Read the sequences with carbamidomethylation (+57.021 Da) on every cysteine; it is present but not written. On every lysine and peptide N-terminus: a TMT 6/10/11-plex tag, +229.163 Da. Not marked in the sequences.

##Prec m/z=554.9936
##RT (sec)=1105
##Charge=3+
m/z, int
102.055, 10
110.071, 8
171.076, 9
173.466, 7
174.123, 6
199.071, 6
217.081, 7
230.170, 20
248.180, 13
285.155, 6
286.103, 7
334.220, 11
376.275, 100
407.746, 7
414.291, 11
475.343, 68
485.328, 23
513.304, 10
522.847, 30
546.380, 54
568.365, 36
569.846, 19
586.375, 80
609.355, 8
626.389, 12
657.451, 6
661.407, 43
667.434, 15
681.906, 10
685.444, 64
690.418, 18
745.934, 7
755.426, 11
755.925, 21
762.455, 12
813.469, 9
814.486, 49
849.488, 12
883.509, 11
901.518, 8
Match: AIATVESTDAVK, probability 0.99
PTMs: only the fixed ones
Molecular formula: C67[13C]8H129N15[15N]2O24
Theoretical neutral mass: 1661.9605 Da
Bonds covered: 10 of 11
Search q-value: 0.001
Protein's organism: Chaetomium thermophilum
Peptide ends: one end was not made by the enzyme
Order taken from the database: A1-I2
Labelled peaks:
  376.275 y1+ +K
  475.343 y2+ +V
  546.380 y3+ +A
  661.407 y4+ +D
  762.455 y5+ +T
  849.488 y6+ +S
  414.291 b2+ +AI
  485.328 b3+ +A
  586.375 b4+ +T
  685.444 b5+ +V
  814.486 b6+ +E
  901.518 b7+ +S
  568.365 b4-H2O+
  667.434 b5-H2O+
  883.509 b7-H2O+
  657.451 a5+
  199.071 int(ES-H2O)
  217.081 int(ES)
  102.055 imm(E)
  230.170 cleaved tag

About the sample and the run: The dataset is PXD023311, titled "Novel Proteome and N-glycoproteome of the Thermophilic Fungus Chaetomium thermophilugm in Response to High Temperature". This one is from Thermochaetoides thermophila. Sample conditions: strain: CGMCC 3.17990; material: mycelium; medium: CCM medium; time: 3 days growth; temperature: 30, 50 and 55 °C mixed in one TMT set; fraction: 13. enzyme=trypsin. Instrument: Q Exactive Plus (fragmentation by HCD).